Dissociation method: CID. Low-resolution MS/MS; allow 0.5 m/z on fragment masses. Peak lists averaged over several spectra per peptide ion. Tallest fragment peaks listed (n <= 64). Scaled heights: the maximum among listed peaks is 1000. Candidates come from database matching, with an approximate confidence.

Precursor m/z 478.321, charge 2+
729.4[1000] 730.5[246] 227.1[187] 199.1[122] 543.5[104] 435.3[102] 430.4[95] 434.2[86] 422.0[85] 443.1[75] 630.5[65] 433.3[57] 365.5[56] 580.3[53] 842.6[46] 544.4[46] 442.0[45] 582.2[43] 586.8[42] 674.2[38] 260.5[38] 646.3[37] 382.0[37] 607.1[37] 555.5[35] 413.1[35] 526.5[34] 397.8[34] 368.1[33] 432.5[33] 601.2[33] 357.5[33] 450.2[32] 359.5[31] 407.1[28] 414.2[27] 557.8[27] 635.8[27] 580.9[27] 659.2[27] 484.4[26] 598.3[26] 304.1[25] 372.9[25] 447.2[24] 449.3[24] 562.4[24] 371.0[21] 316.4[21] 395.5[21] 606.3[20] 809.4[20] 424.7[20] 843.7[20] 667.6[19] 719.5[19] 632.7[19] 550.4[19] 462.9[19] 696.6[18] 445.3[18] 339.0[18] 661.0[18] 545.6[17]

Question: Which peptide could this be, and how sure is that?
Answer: ILWLAVLK
How sure: 99%

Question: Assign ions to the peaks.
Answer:
- 199.1: a2
- 227.1: b2
- 359.5: y3
- 422.0: y7++
- 430.4: y4
- 543.5: y5
- 544.4: y5 isotope
- 729.4: y6
- 730.5: y6 isotope
- 842.6: y7
- 843.7: y7 isotope

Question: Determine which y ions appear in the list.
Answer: y3, y4, y5, y6 and y7.